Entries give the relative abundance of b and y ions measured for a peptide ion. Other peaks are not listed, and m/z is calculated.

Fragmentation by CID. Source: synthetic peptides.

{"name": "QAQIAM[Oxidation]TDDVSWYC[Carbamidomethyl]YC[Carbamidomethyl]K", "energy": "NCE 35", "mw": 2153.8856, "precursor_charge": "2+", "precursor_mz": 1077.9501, "moz": [1066.412,793.301,630.237,979.380,1714.655,1013.921,1496.582,1280.507,1643.617,1165.480,1395.534,978.402,1827.739,470.207,1525.663,875.393,990.420,914.373,1176.520,760.366,1362.599,441.246,1089.488,659.318,698.271,1685.693,328.162,822.312,307.143,1848.757,640.757,583.244,1955.797,512.283], "ab": [100,71,53,40,40,33,32,32,26,24,23,22,15,12,12,11,9,9,8,7,6,5,5,4,4,4,4,4,3,3,1,1,1,1], "ann": ["y7","y5","y4","y6","y13","y16^2","y11","y9","y12","y8","y10","y15^2","y14","y3","b13","b8","b9","y14^2","b11","b7","b12","b4","b10","b6","y10^2","b14","b3","y12^2","y2","b15","y9^2","y8^2","y15","b5"]}

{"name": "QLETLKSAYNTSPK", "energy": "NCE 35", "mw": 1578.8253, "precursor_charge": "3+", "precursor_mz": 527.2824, "moz": [517.779,605.327,669.849,546.288,709.352,554.803,434.214,355.179,432.245,867.421,668.841,331.198,244.166,780.389,717.367,242.150,585.324,726.391,625.325,574.801,436.248,713.419,371.193,357.213,390.698,273.648,472.240,400.729,871.488,166.102,1034.552], "ab": [100,22,17,16,14,11,10,7,5,5,4,3,3,3,3,3,3,3,2,2,2,2,2,2,1,1,1,1,1,1,1], "ann": ["b9^2","y11^2","y12^2","y5","y6","y10^2","y8^2","y6^2","y4","y8","b12^2","y3","y2","y7","b13^2","b2","b5","y13^2","b11^2","b10^2","b8^2","b6","b3","b6^2","y7^2","y5^2","b4","b7^2","b8","y3^2","b9"]}

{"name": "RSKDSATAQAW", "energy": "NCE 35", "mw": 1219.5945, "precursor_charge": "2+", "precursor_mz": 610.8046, "moz": [508.760,487.262,817.416,473.241,945.475,645.331,276.134,372.235,576.278,205.097,734.347,1016.512,409.212,746.379,574.294,404.193,532.754,489.238,244.140,475.230,323.169,373.693,1064.501,977.469,849.374,647.315,287.651], "ab": [100,64,48,39,37,34,16,15,14,14,13,11,11,10,8,6,5,4,3,3,3,3,3,3,2,2,1], "ann": ["b10^2","b4","b8","b9^2","b9","b6","y2","b3","y5","y1","y7","b10","b8^2","b7","b5","y3","y10^2","y9^2","b2","y4","b6^2","b7^2","y10","y9","y8","y6","b5^2"]}

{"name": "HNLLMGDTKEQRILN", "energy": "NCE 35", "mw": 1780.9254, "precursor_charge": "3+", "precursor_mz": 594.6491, "moz": [501.291,781.366,822.941,765.919,772.431,643.389,825.443,709.377,478.277,252.109,768.901,652.835,882.414,609.318,450.767,515.330,365.193,570.279,900.526,666.339,587.315,1173.622,246.145,712.359,634.309,359.229,1001.574,1010.509,391.187,1304.663,305.163,258.169,322.198,333.673,1139.551,183.100,1417.747,1116.601], "ab": [100,96,82,68,41,25,20,20,16,15,15,15,11,11,10,9,8,6,5,4,4,4,4,3,3,3,3,3,1,1,1,1,1,1,1,1,1,1], "ann": ["y8^2","b7","y14^2","y13^2","y6","y5","b14^2","y12^2","b4","b2","b13^2","y11^2","b8","b5","y7^2","y4","b3","b10^2","y7","b6","y10^2","y10","y2","b12^2","b11^2","y3","y8","b9","b7^2","y11","b5^2","y4^2","y5^2","b6^2","b10","b3^2","y12","y9"]}

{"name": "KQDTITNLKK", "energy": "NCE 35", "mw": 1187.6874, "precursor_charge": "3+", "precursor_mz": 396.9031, "moz": [530.803,521.798,388.292,473.235,603.382,302.195,129.084,502.335,586.320,372.188,466.774,457.751,409.261,147.113,293.663,344.187,237.121,275.208,257.161,358.737,914.494,687.367,194.650,817.514,401.209,801.410,716.466,932.541,138.108], "ab": [100,93,75,68,68,61,56,55,34,30,25,23,22,17,15,12,11,8,6,5,4,3,2,2,2,2,2,1,1], "ann": ["y9^2","b9^2","y3","b4","y5","y5^2","b2^2","y4","b5","b3","y8^2","b8^2","y7^2","y1","b5^2","b6^2","b4^2","y2","b2","y6^2","b8","b6","y3^2","y7","b7^2","b7","y6","y8","y2^2"]}

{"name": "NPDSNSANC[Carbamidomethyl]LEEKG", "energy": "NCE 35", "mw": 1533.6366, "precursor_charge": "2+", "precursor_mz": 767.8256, "moz": [710.804,730.310,735.334,1208.521,920.414,414.162,1007.446,575.304,615.237,686.274,462.219,849.377,327.130,1202.474,960.348,561.248,333.177,425.192,800.317,1323.548,1121.489,1073.432,1331.517,528.205,504.227,1420.601], "ab": [100,63,62,61,56,51,46,34,31,30,29,29,27,26,20,17,16,16,15,14,13,9,9,8,5,3], "ann": ["y13^2","b13^2","y6","y11","y8","b4","y9","y5","b6","b7","y4","y7","b3","b11","b9","y10^2","y3","y7^2","b8","y12","y10","b10","b12","b5","y9^2","y13"]}

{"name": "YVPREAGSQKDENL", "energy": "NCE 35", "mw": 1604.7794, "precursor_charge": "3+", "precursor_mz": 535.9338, "moz": [672.331,263.139,680.828,746.368,618.309,616.307,494.746,773.394,358.690,716.373,417.204,721.865,373.688,246.145,490.214,558.793,430.717,645.336,516.293,623.805,445.714,890.421,988.485,860.426,833.400,360.192,375.187,387.201,323.171,961.458,258.650,1116.580,1090.501], "ab": [100,9,2,1,1,1,1,1,1,1,1,1,1,1,1,1,1,1,1,1,1,1,1,1,1,1,1,1,1,1,1,1,1], "ann": ["y12^2","b2","b12^2","y6","y5","b11^2","b9^2","b7","b6^2","b6","y7^2","y13^2","y6^2","y2","y4","b10^2","b8^2","b5","b4","y11^2","y8^2","y8","b9","b8","y7","b3","y3","b7^2","b5^2","y9","b4^2","b10","y10"]}

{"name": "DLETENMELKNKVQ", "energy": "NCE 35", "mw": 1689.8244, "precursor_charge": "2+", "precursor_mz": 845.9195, "moz": [772.885,788.406,616.378,616.819,729.462,667.343,1103.588,1445.694,723.351,1075.461,488.283,731.864,858.504,1317.599,989.545,962.377,833.335,1333.678,1232.630,552.298,588.251,702.294,374.240,659.303,358.161,459.209,1203.556,1544.762,246.145,1462.721,602.282,495.276,1575.805,229.118], "ab": [100,19,13,13,12,11,11,9,8,8,8,7,7,7,6,6,4,3,3,3,3,3,3,2,2,2,2,2,1,1,1,1,1,1], "ann": ["b13^2","y13^2","y5","y10^2","y6","y11^2","y9","b12","b12^2","b9","y4","y12^2","y7","b11","y8","b8","b7","y11","y10","y9^2","b5","b6","y3","b11^2","b3","b4","b10","b13","y2","y12","b10^2","y8^2","y13","b2"]}

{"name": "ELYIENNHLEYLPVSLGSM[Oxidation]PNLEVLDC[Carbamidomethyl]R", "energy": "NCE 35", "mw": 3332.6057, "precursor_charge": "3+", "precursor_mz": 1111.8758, "moz": [901.942,1531.743,1406.640,1408.173,958.484,1418.659,803.882,563.261,791.372,335.150,1727.864,1262.587,662.329,1349.619,1255.595,1115.551,964.494,1606.756,1013.469,864.436,450.177,760.366,904.456,766.375,993.004,1519.724,1018.499,1126.553,1802.878,703.824,1927.980,709.833,558.279,1040.016,1343.652,907.952,1814.896,631.797,1985.001,1215.586,1286.630,1580.254,406.197,1229.609,762.367,876.410,1158.564,648.324,628.301,853.416,519.281,1628.796,1705.825,507.238,1602.789,509.753,331.668,1915.962], "ab": [100,92,47,29,24,20,19,17,17,17,17,16,16,15,13,12,10,10,9,9,8,8,7,7,6,6,5,5,5,5,5,5,4,4,4,4,4,3,2,2,2,2,1,1,1,1,1,1,1,1,1,1,1,1,1,1,1,1], "ann": ["y16^2","b12","y12","y24^2","y17^2","b11","y14^2","y4","y6","y2","b14","y10","y5","y11","b10","y9","b16^2","y14","b8","b14^2","y3","y13^2","y7","b12^2","b17^2","y13","y8","b9","y16","y12^2","b16","b11^2","y9^2","y18^2","y23^2","b15^2","b15","y10^2","b17","b21^2","y22^2","b27^2","b3","y21^2","b6","b7","b20^2","b5","b10^2","y15^2","b4","b13","y15","b8^2","y27^2","y8^2","y5^2","y17"]}

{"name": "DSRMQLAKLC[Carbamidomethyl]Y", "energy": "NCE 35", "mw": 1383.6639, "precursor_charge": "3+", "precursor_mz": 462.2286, "moz": [602.302,654.328,366.179,583.291,309.637,767.412,182.081,591.810,618.266,384.210,802.388,359.167,448.239,522.287,731.350,513.759,327.668,490.208,342.112,635.326,292.149,203.066,245.608,455.196,930.483,895.471,465.745,180.087,1026.511], "ab": [100,46,34,21,20,20,20,16,14,11,10,6,5,5,5,4,4,4,3,2,2,1,1,1,1,1,1,1,1], "ann": ["b10^2","y5","b6^2","y4","b5^2","y6","y1","y9^2","b5","y6^2","b7","b3","y7^2","b9^2","b6","y8^2","y5^2","b4","y2","y10^2","y4^2","b2","b4^2","y3","b8","y7","b8^2","b3^2","y8"]}

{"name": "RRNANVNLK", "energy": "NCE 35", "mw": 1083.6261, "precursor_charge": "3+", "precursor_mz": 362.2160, "moz": [356.204,413.226,469.768,147.113,294.179,473.308,306.670,313.210,427.252,498.290,464.770,386.719,587.351,157.108,612.332,214.130,825.444,374.240,249.648,772.431], "ab": [100,46,44,12,6,5,4,4,3,3,3,2,2,1,1,1,1,1,1,1], "ann": ["b6^2","b7^2","b8^2","y1","y5^2","y4","b5^2","b2","b3","b4","y8^2","y7^2","y5","b2^2","b5","b3^2","b7","y3","b4^2","y7"]}